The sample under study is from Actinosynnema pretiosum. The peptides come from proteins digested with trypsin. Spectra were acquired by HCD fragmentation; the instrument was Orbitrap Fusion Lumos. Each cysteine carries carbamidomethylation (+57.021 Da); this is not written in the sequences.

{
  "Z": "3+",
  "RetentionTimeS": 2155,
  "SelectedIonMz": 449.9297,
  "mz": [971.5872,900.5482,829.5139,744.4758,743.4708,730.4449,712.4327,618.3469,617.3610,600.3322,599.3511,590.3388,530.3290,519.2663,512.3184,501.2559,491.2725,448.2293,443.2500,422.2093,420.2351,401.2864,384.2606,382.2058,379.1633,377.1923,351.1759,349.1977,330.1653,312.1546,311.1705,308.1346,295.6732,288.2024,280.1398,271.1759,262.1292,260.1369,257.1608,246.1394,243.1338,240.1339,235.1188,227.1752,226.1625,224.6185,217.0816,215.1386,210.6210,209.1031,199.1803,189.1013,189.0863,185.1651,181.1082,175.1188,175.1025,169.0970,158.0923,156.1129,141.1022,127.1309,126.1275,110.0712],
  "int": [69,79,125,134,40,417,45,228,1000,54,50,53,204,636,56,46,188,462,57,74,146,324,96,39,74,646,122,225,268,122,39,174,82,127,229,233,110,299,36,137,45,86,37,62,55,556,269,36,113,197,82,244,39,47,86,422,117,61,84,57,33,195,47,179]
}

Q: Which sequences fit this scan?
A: PAAHAAVISELLR
Confidence: 0.99

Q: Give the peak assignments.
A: 110.0712 -> immonium H; 141.1022 -> a2; 158.0923 -> y1-NH3; 169.0970 -> b2; 175.1188 -> y1; 181.1082 -> internal AH-CO; 189.0863 -> internal SE-CO; 189.1013 -> b4++; 199.1803 -> internal LL-CO; 209.1031 -> internal AH; 215.1386 -> internal EL-CO; 217.0816 -> internal SE; 224.6185 -> b5++; 227.1752 -> internal LL; 240.1339 -> b3; 243.1338 -> internal EL; 260.1369 -> b6++; 271.1759 -> y2-NH3; 280.1398 -> internal AAH; 288.2024 -> y2; 312.1546 -> internal ISE-H2O; 330.1653 -> internal ISE; 349.1977 -> a4; 351.1759 -> internal AAHA; 377.1923 -> b4; 384.2606 -> y3-NH3; 401.2864 -> y3; 420.2351 -> a5; 443.2500 -> internal ISEL; 448.2293 -> b5; 491.2725 -> a6; 501.2559 -> b6-H2O; 512.3184 -> y4-H2O; 519.2663 -> b6; 530.3290 -> y4; 590.3388 -> y11++; 599.3511 -> y5-H2O; 617.3610 -> y5; 712.4327 -> y6-H2O; 730.4449 -> y6; 829.5139 -> y7; 900.5482 -> y8; 971.5872 -> y9

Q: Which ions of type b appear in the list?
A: b2, b3, b4, b5 and b6.

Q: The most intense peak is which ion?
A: That peak, m/z 617.3610, is y5: the last 5 residues (SELLR), charge 1+.